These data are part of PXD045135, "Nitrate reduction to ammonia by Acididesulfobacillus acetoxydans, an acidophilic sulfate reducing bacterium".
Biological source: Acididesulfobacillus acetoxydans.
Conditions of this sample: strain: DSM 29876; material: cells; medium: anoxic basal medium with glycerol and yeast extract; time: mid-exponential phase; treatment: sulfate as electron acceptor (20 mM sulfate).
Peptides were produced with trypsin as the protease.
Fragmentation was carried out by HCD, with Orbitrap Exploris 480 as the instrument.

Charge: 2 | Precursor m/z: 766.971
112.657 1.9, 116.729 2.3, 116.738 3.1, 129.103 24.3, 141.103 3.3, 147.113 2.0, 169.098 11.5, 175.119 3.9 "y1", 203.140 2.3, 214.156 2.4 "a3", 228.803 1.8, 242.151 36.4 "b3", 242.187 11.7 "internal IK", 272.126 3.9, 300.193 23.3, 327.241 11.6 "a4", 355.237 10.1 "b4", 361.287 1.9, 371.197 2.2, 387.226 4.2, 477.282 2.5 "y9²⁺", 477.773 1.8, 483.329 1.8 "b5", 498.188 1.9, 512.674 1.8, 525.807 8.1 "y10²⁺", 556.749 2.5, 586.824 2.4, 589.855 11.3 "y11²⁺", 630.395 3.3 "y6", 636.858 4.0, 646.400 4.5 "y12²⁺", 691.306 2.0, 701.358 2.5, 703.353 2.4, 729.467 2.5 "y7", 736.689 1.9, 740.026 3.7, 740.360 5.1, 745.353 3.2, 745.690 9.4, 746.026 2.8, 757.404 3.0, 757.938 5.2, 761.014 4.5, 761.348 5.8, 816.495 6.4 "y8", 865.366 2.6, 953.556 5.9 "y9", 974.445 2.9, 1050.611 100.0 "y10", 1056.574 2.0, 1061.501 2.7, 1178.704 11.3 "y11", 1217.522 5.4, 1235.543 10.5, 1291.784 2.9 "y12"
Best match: AGIIKPHSVVITAAR, probability 0.99
Molecular formula: C69H121N21O18; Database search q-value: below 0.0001; Measured neutral mass: 1531.927 Da; Residues the ladder does not order: A1-I3, V10-A14
Probable second peptide in the scan: GDVVKSDSGESSSPAL/2 at m/z 767.87, with 203.140 is y2; 272.126 is b3; 300.193 is y3; 387.226 is y4; 974.445 is b10; 1235.543 is b13